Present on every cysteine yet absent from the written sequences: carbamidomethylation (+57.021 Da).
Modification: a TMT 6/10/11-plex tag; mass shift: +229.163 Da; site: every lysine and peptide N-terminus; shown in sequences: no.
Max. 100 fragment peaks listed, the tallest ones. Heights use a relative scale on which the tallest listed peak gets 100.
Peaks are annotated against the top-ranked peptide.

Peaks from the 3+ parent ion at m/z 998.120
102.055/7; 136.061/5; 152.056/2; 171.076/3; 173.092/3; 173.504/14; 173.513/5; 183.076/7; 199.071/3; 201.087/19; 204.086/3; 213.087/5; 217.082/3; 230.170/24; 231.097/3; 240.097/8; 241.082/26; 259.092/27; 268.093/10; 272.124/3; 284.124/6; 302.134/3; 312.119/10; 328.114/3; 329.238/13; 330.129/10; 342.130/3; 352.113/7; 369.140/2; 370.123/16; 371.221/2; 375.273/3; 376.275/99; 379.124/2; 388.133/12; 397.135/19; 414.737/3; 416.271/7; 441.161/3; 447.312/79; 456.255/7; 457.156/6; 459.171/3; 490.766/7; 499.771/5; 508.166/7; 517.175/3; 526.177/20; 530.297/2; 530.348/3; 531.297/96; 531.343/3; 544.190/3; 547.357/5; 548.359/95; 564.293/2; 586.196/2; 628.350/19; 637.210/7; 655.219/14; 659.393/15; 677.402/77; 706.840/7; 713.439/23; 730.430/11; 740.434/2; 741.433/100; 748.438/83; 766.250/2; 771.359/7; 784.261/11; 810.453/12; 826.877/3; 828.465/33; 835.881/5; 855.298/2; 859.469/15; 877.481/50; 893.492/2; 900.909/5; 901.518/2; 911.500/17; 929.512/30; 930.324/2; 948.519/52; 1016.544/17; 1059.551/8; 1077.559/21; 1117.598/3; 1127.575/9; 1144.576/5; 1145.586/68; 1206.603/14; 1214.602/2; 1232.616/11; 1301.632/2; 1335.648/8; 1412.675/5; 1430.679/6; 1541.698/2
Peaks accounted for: {"102.06": "E immonium", "173.09": "int. TA", "183.08": "int. EA-H2O", "199.07": "int. SE-H2O", "201.09": "int. EA", "213.09": "int. DP", "217.08": "int. SE", "230.17": "intact tag", "231.10": "int. ET", "241.08": "int. EE-H2O", "259.09": "int. EE", "272.12": "int. AEA", "284.12": "int. AET-H2O", "302.13": "int. AET", "312.12": "int. EEA-H2O", "329.24": "b1", "330.13": "int. EEA", "370.12": "int. EEE-H2O", "376.28": "y1", "388.13": "int. EEE", "416.27": "b2", "447.31": "y2", "459.17": "int. EEEA", "517.18": "int. EEEE", "530.35": "y3-H2O", "531.30": "b3", "548.36": "y3", "628.35": "b4", "659.39": "y4-H2O", "677.40": "y4", "713.44": "a5", "730.43": "y5-H2O", "741.43": "b5", "748.44": "y5", "810.45": "b6-H2O", "828.47": "b6", "859.47": "y6-H2O", "877.48": "y6", "901.52": "a7", "911.50": "b7-H2O", "929.51": "b7", "948.52": "y7", "1016.54": "b8", "1059.55": "y8-H2O", "1077.56": "y8", "1117.60": "a9", "1127.58": "b9-H2O", "1145.59": "b9", "1206.60": "y9", "1214.60": "b10-H2O", "1232.62": "b10", "1301.63": "b11-H3PO4", "1335.65": "y10", "1430.68": "b12-H3PO4"}
Likeliest peptide: VSDPISTSESS[Phospho]EEEEEAEAETAK
Estimated confidence: strong
Modifications: phosphorylation on S11
Formula: C114[13C]8H197N26[15N]2O56P
Share of listed intensity explained: 84%
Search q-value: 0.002
Species: Homo sapiens
Precursor neutral mass: 2991.338 Da

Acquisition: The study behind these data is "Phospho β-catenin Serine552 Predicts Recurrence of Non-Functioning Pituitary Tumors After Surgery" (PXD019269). Taxonomy: Homo sapiens. The sample: material: pituitary tumour tissue; clinical group: non-functioning pituitary tumour; extract: TiO2 phosphopeptide enrichment; tmt channels: non-invasive/non-recurrent (126), invasive (127, 129), recurrent (130); fraction: bRPLC fraction 5. For digestion, trypsin was used. The spectra come from LTQ Orbitrap, and fragmentation was by HCD.